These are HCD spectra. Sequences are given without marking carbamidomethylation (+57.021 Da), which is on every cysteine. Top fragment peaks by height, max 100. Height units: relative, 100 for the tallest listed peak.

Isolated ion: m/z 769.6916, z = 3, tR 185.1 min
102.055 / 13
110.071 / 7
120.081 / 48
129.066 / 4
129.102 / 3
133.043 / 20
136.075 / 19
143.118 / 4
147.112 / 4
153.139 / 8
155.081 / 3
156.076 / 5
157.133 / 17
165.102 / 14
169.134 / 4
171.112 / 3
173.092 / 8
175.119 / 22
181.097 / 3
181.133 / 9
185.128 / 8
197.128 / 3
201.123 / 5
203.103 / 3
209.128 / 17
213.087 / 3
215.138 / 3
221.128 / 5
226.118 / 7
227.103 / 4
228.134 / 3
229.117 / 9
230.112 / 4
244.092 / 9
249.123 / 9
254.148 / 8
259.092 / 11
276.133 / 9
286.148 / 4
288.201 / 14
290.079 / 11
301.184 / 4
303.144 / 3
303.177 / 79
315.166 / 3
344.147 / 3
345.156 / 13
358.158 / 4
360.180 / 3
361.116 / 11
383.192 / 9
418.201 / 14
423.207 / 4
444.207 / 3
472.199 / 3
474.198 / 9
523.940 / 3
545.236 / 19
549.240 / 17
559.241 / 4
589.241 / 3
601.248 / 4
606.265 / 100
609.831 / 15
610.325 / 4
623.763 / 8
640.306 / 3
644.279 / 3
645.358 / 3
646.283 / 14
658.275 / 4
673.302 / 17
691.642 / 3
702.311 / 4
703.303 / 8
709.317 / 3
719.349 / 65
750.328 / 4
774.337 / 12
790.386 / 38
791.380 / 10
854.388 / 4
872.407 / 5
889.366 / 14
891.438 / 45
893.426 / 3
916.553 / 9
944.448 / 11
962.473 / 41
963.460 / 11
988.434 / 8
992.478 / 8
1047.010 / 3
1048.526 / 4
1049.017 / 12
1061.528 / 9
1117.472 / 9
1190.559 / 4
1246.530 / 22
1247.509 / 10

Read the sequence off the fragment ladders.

With a charge of 3+, the precursor at m/z 769.6916 amounts to 2306.053 Da as a neutral molecule.

Series: y; read from: C-terminus; start: water plus a proton (19.018):
y1 175.119: +156.101 = R
y2 303.177: +128.058 = Q
y3 418.201: +115.024 = D
y4 549.240: +131.039 = M
y5 606.265: +57.025 = G
y6 719.349: +113.084 = L/I
y7 790.386: +71.037 = A
y8 891.438: +101.052 = T
y9 962.473: +71.035 = A
y10 1061.528: +99.055 = V
The whole peptide (MH+) lies 1245.53 above the last y ion, matching a gap of unknown composition

The b series is read from the N-terminus and starts from a proton (1.007):
b2 185.128: +184.121 = maybe A + L/I; order not shown
b3 345.156: +160.028 = C(+57.02)
b4 474.198: +129.042 = E
b5 545.236: +71.038 = A
b6 646.283: +101.047 = T
b7 703.303: +57.020 = G
b8 774.337: +71.034 = A
b9 889.366: +115.029 = D
b10 988.434: +99.068 = V
b11 1117.472: +129.038 = E
b12 1246.530: +129.058 = E

Together the steps give [gap 184.121]CEATGADVEEVATALGMDQR, with each open stretch written as its mass. Leu and Ile weigh the same, so both are written L.

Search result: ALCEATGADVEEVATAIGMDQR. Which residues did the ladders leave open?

184.121 Da is AL, whose residues add up to 184.121.
Calculated mass 2306.052 Da; observed 2306.053 Da.

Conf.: almost certain, 99%
Fragment ions:
102.055  immonium E
129.066  int GA
133.043  immonium C(cam)
143.118  int VA-CO
155.081  int AT-H2O
157.133  a2
171.112  int VA
173.092  int AT
175.119  y1
185.128  b2
201.123  int VE-CO
229.117  int VE
230.112  int ATG
244.092  int DQ
259.092  int EE
286.148  y2-NH3
290.079  int CE
303.177  y2
345.156  b3
358.158  int VEE
360.180  y6 2+
361.116  int CEA
418.201  y3
474.198  b4
545.236  b5
549.240  y4
589.241  y5-NH3
606.265  y5
646.283  b6
702.311  y6-NH3
703.303  b7
719.349  y6
774.337  b8
790.386  y7
889.366  b9
891.438  y8
944.448  y9-H2O
962.473  y9
988.434  b10
1061.528  y10
1117.472  b11
1246.530  b12